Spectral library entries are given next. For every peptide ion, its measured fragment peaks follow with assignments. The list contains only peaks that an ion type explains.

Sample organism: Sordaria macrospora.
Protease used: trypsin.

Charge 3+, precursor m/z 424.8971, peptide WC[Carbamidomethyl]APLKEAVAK
	129.102 (589) y1-H2O
	130.087 (200) y1-NH3
	147.113 (275) y1
	159.092 (690) immonium W
	183.149 (104) internal PL-CO
	200.140 (69) y2-H2O
	204.080 (343) internal C[Carbamidomethyl]A-CO
	211.145 (50) internal PL
	218.150 (313) y2
	232.075 (160) internal C[Carbamidomethyl]A
	317.217 (83) y3
	339.240 (65) internal PLK
	388.254 (144) y4
	419.218 (143) p-NH3 3+
	499.290 (90) y5-H2O
	517.296 (284) y5
	535.293 (97) y10-NH3 2+
	539.316 (75) internal PLKEA
	638.390 (127) internal PLKEAV
	645.394 (236) y6
	758.477 (98) y7
	855.527 (999) y8
	926.565 (186) y9
	1086.594 (295) y10
Estimated confidence: almost certain, 99%

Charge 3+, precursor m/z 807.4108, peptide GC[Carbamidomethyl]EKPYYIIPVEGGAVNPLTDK
	197.129 (356) internal PV
	218.059 (51) b2
	261.122 (68) internal PY
	326.170 (275) internal PVE
	347.100 (72) b3
	363.188 (123) y3
	383.192 (60) internal PVEG
	424.186 (172) internal PYY
	475.195 (65) b4
	511.251 (69) internal PVEGGA
	537.269 (149) internal PYYI
	573.325 (493) y5
	648.843 (140) y13 2+
	649.345 (209) y13 2+ isotope
	687.367 (327) y6
	735.308 (70) b6
	786.434 (188) y7
	898.375 (596) b7
	914.496 (240) y9
	971.514 (743) y10
	983.462 (86) a8
	1011.459 (933) b8
	1082.541 (82) y11-H2O
	1083.528 (60) y11-NH3
	1096.543 (66) a9
	1100.558 (887) y11
	1124.539 (918) b9
	1296.679 (999) y13
Estimated confidence: almost certain, 99%

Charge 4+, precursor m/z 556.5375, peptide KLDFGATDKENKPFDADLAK
	201.123 (101) y2-NH3
	205.096 (58) internal FG
	218.150 (170) y2
	229.118 (102) internal LD
	235.107 (320) internal DF-CO
	263.103 (84) internal DF
	302.098 (56) internal DAD
	320.123 (158) internal DFG
	331.234 (252) y3
	340.186 (76) b3-NH3
	357.214 (79) b3
	360.155 (113) internal PFD
	391.159 (52) internal DFGA
	446.259 (56) y4
	517.297 (232) y5
	546.220 (226) internal PFDAD
	561.304 (111) b5
	615.310 (128) b6-NH3
	632.330 (428) b6
	659.303 (61) internal PFDADL
	716.355 (111) b7-NH3
	779.390 (307) y7
	848.411 (144) b8
	876.444 (999) y8
	991.483 (60) y18 2+
	1375.715 (109) y12
	1719.836 (156) y16
	1866.915 (87) y17
Estimated confidence: almost certain, 99%

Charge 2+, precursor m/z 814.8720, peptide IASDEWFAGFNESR
	120.081 (53) immonium F
	157.133 (229) a2
	159.091 (88) immonium W
	175.119 (72) y1
	185.128 (276) b2
	203.066 (97) internal SD
	245.076 (80) internal DE
	256.093 (38) internal ASD-H2O
	262.151 (159) y2
	272.161 (42) b3
	274.102 (37) internal ASD
	332.107 (117) internal SDE
	387.186 (47) b4
	391.192 (46) y3
	403.145 (130) internal ASDE
	431.154 (57) internal DEW
	505.236 (155) y4
	516.225 (59) b5
	518.190 (37) internal SDEW
	652.302 (105) y5
	702.308 (60) b6
	709.324 (768) y6
	780.362 (945) y7
	927.430 (999) y8
	1113.509 (236) y9
	1242.545 (61) y10
Estimated confidence: almost certain, 99%

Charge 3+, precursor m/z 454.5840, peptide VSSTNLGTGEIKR
	147.076 (30) internal SS-CO
	159.113 (230) a2
	161.092 (30) internal ST-CO
	171.077 (31) internal ST-H2O
	175.071 (43) internal SS
	175.119 (125) y1
	187.108 (146) b2
	189.087 (37) internal ST
	200.139 (76) y3-NH3 2+
	216.098 (81) internal TN
	228.134 (36) internal NL
	285.119 (39) internal STN-H2O
	303.130 (73) internal STN
	303.214 (37) y2
	380.719 (57) y7 2+
	390.160 (35) internal SSTN
	416.296 (53) y3
	437.260 (64) y8 2+
	485.769 (42) y9-NH3 2+
	544.806 (78) y10 2+
	588.322 (88) y11 2+
	602.362 (173) y5
	631.839 (161) y12 2+
	703.410 (194) y6
	742.417 (72) y7-H2O
	760.430 (999) y7
	873.515 (273) y8
	970.522 (39) y9-NH3
	987.557 (262) y9
	1070.594 (94) y10-H2O
	1244.656 (67) y12-H2O
Estimated confidence: almost certain, 99%